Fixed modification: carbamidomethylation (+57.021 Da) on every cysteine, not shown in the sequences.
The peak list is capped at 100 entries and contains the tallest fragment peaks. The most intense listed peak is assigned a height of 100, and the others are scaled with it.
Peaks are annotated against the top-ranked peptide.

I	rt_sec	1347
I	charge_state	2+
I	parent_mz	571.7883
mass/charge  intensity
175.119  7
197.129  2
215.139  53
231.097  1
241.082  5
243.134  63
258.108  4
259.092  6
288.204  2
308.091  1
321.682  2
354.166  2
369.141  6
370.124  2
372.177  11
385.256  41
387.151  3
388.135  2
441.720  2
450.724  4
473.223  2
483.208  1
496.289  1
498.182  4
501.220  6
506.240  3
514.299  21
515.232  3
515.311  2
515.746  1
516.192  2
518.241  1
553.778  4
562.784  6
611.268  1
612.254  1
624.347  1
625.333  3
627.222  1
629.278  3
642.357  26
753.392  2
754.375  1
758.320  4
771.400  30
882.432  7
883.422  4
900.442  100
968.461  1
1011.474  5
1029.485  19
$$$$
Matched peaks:
900.442  y(7)
243.134  b(2)
215.139  a(2)
385.256  y(3)
771.400  y(6)
642.357  y(5)
514.299  y(4)
1029.485  y(8)
372.177  b(3)
882.432  y(7)-H2O
175.119  y(1)
259.092  internal EE
562.784  prec-H2O 2+
501.220  b(4)
369.141  internal EEQ-H2O
241.082  internal EE-H2O
1011.474  y(8)-H2O
883.422  y(7)-NH3
258.108  internal EQ
758.320  b(6)
450.724  y(7) 2+
629.278  b(5)
625.333  y(5)-NH3
506.240  y(8)-H2O 2+
387.151  internal EEQ
370.124  internal EEE-H2O
441.720  y(7)-H2O 2+
753.392  y(6)-H2O
321.682  y(5) 2+
288.204  y(2)
388.135  internal EEE
354.166  b(3)-H2O
516.192  internal EEEQ
473.223  a(4)
483.208  b(4)-H2O
496.289  y(4)-H2O
611.268  b(5)-H2O
754.375  y(6)-NH3
624.347  y(5)-H2O
612.254  b(5)-NH3
968.461  b(8)
231.097  internal EE-CO
Sequence: LEEEQEPLR
Probability correct: 99%
Molecular formula: C48H79N13O19
Calculated monoisotopic mass: 1141.5615 Da
Precursor mass error: +0.5 ppm
Bond coverage: 8 of 8
Order not shown by the fragments: none

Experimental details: The sample: run type: standard. The experiment used HCD for fragmentation. These are synthetic peptides, not a digest.